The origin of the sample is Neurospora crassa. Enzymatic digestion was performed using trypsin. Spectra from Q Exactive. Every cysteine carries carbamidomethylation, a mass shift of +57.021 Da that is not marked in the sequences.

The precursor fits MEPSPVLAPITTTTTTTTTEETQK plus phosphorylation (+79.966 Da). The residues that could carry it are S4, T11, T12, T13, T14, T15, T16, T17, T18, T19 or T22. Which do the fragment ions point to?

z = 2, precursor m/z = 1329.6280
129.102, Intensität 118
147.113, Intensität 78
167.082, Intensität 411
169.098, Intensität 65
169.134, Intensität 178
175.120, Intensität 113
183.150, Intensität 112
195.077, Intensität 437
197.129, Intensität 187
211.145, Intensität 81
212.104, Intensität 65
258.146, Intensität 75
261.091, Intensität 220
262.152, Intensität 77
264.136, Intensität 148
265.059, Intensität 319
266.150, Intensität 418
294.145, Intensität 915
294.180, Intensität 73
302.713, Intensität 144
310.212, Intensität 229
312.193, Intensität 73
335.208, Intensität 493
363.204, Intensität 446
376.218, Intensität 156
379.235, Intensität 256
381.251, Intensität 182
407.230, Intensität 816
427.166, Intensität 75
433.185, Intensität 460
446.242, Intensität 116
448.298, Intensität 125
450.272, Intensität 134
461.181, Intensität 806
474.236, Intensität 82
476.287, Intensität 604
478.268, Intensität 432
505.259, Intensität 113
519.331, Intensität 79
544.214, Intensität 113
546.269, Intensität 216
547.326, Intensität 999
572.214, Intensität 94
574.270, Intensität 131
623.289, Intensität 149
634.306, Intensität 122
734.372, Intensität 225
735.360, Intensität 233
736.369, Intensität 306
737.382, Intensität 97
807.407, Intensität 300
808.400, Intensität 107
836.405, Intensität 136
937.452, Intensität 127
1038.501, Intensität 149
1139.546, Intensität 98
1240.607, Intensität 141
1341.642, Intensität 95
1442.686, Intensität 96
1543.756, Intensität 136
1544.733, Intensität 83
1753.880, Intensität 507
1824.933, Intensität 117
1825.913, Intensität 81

S4 bears the modification, and the peptide is MEPS[Phospho]PVLAPITTTTTTTTTEETQK. S4, not T11, is consistent with y14 at 1543.756, y16 at 1753.880 and y17 at 1824.933. Modification at S4 explains y14 at 1543.756, y16 at 1753.880 and y17 at 1824.933; modification at T12 does not. The observation of y14 at 1543.756, y16 at 1753.880 and y17 at 1824.933 is consistent with S4 and inconsistent with T13.

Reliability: 99%
Explained peaks:
461.18: internal PS[Phospho]PV
1753.88: y16
736.37: b7-H3PO4
807.41: b8-H3PO4
735.36: y6
310.21: internal PVL
261.09: b2
381.25: internal PVLA
376.22: y3
623.29: b6-H3PO4
1038.50: y9
1240.61: y11
1543.76: y14
836.41: y7
574.27: internal PS[Phospho]PVL
937.45: y8
634.31: y5
129.10: y1-H2O
1824.93: y17
505.26: y4
1139.55: y10
1442.69: y13
1341.64: y12
1825.91: b18-H3PO4
147.11: y1
427.17: b4-H3PO4
258.15: y2-NH3
312.19: internal PIT
294.18: internal PIT-H2O